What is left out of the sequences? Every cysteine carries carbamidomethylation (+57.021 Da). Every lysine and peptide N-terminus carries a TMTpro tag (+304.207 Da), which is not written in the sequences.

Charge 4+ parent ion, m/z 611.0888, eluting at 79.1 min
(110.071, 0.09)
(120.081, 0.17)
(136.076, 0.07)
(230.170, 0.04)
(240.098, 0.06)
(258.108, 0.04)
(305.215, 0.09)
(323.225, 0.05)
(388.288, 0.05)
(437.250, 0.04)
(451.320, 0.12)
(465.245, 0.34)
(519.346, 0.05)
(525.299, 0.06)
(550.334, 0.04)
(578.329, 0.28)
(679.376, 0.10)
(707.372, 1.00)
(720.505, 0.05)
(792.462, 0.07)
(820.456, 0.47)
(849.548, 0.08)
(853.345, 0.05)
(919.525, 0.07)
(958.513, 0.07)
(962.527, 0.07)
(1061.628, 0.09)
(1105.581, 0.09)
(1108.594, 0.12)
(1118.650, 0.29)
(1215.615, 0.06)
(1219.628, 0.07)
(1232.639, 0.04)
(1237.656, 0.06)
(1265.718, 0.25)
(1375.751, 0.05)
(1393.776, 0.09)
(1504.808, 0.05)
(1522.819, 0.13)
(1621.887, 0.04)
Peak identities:
- 451.320: y1 +K
- 720.505: y3 +LR
- 849.548: y4 +E
- 1061.628: y6 +PD
- 1118.650: y7 +G
- 1265.718: y8 +F
- 1393.776: y9 +Q
- 1522.819: y10 +E
- 1621.887: y11 +V
- 465.245: b1 +C
- 578.329: b2 +L
- 707.372: b3 +E
- 820.456: b4 +L
- 919.525: b5 +V
- 1504.808: y10-H2O
- 437.250: a1
- 550.334: a2
- 679.376: a3
- 792.462: a4
- 240.098: internal EQ-H2O
- 258.108: internal EQ
- 120.081: F immonium
- 305.215: whole tag
Suggested sequence: CLELVEQFGPDELRK (99%)
Error: -0.8 ppm
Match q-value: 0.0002
Source protein: FAST kinase domain-containing protein 4 (Tbrg4, Q5M9G9)
Neutral mass: 2440.326 Da

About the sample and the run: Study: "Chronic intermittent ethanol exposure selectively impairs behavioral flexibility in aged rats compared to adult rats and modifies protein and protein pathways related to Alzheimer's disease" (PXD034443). This sample is of Rattus norvegicus origin. Experimental condition: material: hippocampus; time: aged (70 weeks old at start); tmt mix: ethanol gavage and water gavage rats; fraction: 1. Digestion of the proteins employed trypsin. Spectrometer: Q Exactive HF.